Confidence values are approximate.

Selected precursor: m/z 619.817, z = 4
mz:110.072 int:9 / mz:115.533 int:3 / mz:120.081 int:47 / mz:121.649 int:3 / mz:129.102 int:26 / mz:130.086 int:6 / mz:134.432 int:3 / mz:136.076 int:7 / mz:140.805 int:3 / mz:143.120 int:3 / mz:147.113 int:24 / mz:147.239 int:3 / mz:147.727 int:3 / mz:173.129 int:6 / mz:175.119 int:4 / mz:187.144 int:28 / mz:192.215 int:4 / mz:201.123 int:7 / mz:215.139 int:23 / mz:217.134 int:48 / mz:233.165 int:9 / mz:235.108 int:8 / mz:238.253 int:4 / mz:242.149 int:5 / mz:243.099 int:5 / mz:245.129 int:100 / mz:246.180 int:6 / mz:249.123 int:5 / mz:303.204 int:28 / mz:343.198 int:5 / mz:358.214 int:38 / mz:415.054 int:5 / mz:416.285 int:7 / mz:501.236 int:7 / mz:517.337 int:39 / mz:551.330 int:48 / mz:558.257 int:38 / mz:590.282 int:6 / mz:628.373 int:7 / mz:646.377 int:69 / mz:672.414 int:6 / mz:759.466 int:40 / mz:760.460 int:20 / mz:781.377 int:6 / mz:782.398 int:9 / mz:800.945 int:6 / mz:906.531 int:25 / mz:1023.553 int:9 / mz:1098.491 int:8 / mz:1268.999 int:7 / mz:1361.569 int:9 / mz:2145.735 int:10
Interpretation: PFIPEKDSQHFENFLETIGVK selected as M+1, toss-up, 60%; else PFIPEKDSQHFEN(deam)FLETIGVK, long shot, 20%; else PFIPEKDSQ(deam)HFENFLETIGVK, long shot, 15%
Organism: Homo sapiens
Measured neutral mass: 2475.239 Da (M+1 peak)
Matched peaks for the leading candidate: 147.113 y1+, 246.180 y2+, 303.204 y3+, 416.285 y4+, 517.337 y5+, 646.377 y6+, 759.466 y7+, 906.531 y8+, 245.129 b2+, 358.214 b3+, 590.282 b10++, 129.102 y1-H2O+, 130.086 y1-NH3+, 628.373 y6-H2O+, 217.134 a2+, 187.144 internal-TI-CO, 215.139 internal-TI, 110.072 immonium H, 120.081 immonium F

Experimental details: Sample organism: Homo sapiens. Proteolytic enzyme: trypsin. Acquired with HCD fragmentation.